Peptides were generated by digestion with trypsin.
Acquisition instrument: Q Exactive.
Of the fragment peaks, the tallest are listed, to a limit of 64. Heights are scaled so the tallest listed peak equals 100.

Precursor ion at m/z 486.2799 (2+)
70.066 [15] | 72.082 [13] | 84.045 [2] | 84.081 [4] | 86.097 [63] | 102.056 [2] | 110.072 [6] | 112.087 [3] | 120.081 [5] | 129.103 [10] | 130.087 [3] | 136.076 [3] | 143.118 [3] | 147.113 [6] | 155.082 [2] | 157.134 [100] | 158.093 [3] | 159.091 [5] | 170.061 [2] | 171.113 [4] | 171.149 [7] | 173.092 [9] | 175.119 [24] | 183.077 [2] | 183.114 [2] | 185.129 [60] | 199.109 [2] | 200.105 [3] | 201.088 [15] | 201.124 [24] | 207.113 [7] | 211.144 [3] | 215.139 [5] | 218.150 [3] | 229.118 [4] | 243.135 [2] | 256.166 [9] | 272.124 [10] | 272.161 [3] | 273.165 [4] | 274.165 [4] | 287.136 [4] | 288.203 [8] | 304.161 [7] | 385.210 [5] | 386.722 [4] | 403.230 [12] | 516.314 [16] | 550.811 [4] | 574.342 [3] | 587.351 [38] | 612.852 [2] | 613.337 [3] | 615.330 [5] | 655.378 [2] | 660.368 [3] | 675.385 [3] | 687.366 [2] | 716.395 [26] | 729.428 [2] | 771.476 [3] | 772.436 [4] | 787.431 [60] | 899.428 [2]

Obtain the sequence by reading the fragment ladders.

The precursor at m/z 486.2799 with charge 2+ has a neutral mass of 970.545 Da.

Stepping through the y ions from the C-terminus, beginning from water plus a proton (19.018):
y1 175.119: +156.101 = R
y2 304.161: +129.042 = E
y3 403.230: +99.069 = V
y4 516.314: +113.084 = L/I
y5 587.351: +71.037 = A
y6 716.395: +129.044 = E
y7 787.431: +71.036 = A
From: last y ion; to: whole peptide (MH+); difference: 184.12 = a mass that would fit A + L/I

With a proton (1.007) as the starting point, the b ladder from the N-terminus reads:
b2 185.129: +184.122 = a mass that would fit A + L/I
b3 256.166: +71.037 = A
b4 385.210: +129.044 = E

Result: {184.122}AEALVER, incomplete where a mass is shown. L stands for leucine or isoleucine, which have the same mass.

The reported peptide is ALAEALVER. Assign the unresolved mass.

- AL: calculated 184.121, observed 184.122
Calculated mass 970.545 Da; observed 970.545 Da.

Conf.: very high
Peak identities:
* 157.134 = a2
* 86.097 = imm. L/I
* 185.129 = b2
* 787.431 = y7
* 587.351 = y5
* 716.395 = y6
* 175.119 = y1
* 201.124 = internal VE-CO
* 516.314 = y4
* 201.088 = internal AE
* 72.082 = imm. V
* 403.230 = y3
* 272.124 = internal AEA
* 256.166 = b3
* 173.092 = internal AE-CO
* 304.161 = y2
* 385.210 = b4
* 229.118 = internal VE
* 287.136 = y2-NH3
* 158.093 = y1-NH3
* 112.087 = imm. R-NH3
* 84.045 = imm. E-H2O
* 102.056 = imm. E
* 183.077 = internal AE-H2O